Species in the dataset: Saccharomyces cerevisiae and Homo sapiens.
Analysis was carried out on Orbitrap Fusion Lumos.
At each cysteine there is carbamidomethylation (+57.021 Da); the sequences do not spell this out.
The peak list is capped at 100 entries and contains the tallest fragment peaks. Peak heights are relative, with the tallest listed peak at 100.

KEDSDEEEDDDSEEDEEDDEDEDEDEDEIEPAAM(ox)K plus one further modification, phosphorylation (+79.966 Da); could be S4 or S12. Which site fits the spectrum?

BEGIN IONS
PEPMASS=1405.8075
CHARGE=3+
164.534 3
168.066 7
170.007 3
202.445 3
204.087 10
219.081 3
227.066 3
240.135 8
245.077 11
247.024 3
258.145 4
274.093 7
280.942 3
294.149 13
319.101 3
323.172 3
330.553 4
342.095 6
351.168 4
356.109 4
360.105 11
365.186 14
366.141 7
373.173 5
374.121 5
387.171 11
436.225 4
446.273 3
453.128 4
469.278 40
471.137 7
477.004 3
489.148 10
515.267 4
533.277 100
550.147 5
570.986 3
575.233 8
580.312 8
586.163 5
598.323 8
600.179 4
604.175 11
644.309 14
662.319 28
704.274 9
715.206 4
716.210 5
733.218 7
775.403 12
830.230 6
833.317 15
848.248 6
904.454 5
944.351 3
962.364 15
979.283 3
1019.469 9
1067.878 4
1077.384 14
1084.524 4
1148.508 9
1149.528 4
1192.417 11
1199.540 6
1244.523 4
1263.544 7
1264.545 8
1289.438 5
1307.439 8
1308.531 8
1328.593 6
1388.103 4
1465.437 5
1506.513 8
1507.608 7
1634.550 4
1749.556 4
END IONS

The modification is on S12: KEDSDEEEDDDS(ph)EEDEEDDEDEDEDEDEIEPAAM(ox)K. The evidence from b7 at 833.317, b8 at 962.364 and b9 at 1077.384 fits S12 and not S4.

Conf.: high
What each peak is:
- AM(ox) internal, 219.081
- ED-H2O internal, 227.066
- b2-H2O, 240.135
- ED internal, 245.077
- b2, 258.145
- y2, 294.149
- EDD-H2O internal, 342.095
- DEE-H2O internal, 356.109
- EDD internal, 360.105
- y3, 365.186
- b3, 373.173
- DEE internal, 374.121
- PAAM(ox) internal, 387.171
- y4, 436.225
- y5-CH4SO, 469.278
- EEDD internal, 489.148
- y5, 533.277
- b5, 575.233
- y6-CH4SO, 598.323
- y6-H2O, 644.309
- y6, 662.319
- b6, 704.274
- y7, 775.403
- b7, 833.317
- y8, 904.454
- b8-H2O, 944.351
- b8, 962.364
- y9, 1019.469
- b9, 1077.384
- y10-CH4SO, 1084.524
- y10, 1148.508
- y10 isotope, 1149.528
- b10, 1192.417
- y11-CH4SO, 1199.540
- y11, 1263.544
- y11 isotope, 1264.545
- b11-H2O, 1289.438
- b11, 1307.439
- y12-CH4SO, 1328.593
- y13, 1507.608
- b14-H3PO4, 1634.550